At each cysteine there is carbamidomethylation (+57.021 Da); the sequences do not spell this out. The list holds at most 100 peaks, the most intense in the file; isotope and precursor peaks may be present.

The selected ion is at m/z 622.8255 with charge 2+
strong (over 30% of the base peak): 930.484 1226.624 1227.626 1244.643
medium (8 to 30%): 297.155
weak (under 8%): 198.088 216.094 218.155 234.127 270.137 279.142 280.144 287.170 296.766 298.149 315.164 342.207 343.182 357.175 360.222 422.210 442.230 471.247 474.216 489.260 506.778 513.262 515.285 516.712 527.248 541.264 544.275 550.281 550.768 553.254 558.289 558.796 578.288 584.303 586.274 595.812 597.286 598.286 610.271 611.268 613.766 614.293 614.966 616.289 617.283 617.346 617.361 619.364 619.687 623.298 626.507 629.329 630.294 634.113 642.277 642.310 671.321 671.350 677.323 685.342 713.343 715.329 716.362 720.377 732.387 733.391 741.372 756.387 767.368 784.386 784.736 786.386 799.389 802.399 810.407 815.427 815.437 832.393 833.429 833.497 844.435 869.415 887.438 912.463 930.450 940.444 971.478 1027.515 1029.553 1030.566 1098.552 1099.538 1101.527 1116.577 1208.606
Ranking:
* QSVPTDKEAAAK	almost certain
Modifications: none | Molecular formula: C52H89N15O20 | Mass error: -3.5 ppm | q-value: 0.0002 | From protein: Thioredoxin domain-containing protein (Amuc_2057, B2UP96) | Residues: 25-36 | Taxon: Akkermansia muciniphila | Observed mass: 1243.636 Da | Peptide ends: one end was not made by the enzyme
Annotated peaks:
b2-H2O 198.088
b2 216.094
a3 287.170
b3-H2O 297.155
b3 315.164
y4 360.222
int(PTDK) 442.230
y5-H2O 471.247
int(TDKE) 474.216
y5 489.260
y10-NH3++ 506.778
b5 513.262
y10++ 515.285
b11-NH3++ 541.264
y11-NH3++ 550.281
y11++ 558.796
b6-H2O 610.271
y6 617.361
int(PTDKEA) 642.310
y7 732.387
b7 756.387
y8-H2O 815.427
y8 833.429
y9-H2O 912.463
y9 930.484
b10 1027.515
y10 1029.553
b11 1098.552
y11-NH3 1099.538
y11 1116.577
precursor 1244.643

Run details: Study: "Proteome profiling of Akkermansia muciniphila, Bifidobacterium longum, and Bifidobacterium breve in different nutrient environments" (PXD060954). The sample was sourced from Akkermansia muciniphila ATCC BAA-835. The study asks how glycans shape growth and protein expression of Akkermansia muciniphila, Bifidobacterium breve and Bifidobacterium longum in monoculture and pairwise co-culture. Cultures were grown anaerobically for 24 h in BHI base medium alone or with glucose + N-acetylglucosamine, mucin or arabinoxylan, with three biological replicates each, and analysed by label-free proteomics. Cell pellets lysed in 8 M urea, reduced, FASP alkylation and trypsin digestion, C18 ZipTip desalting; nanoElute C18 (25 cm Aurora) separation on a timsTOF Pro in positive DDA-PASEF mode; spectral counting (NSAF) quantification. Recorded for this sample: strain: ATCC BAA-835; treatment: monoculture; medium: BHI base medium; material: cell pellet; time: 24 h. Enzymatic digestion was performed using trypsin. Analysis was carried out on timsTOF Pro.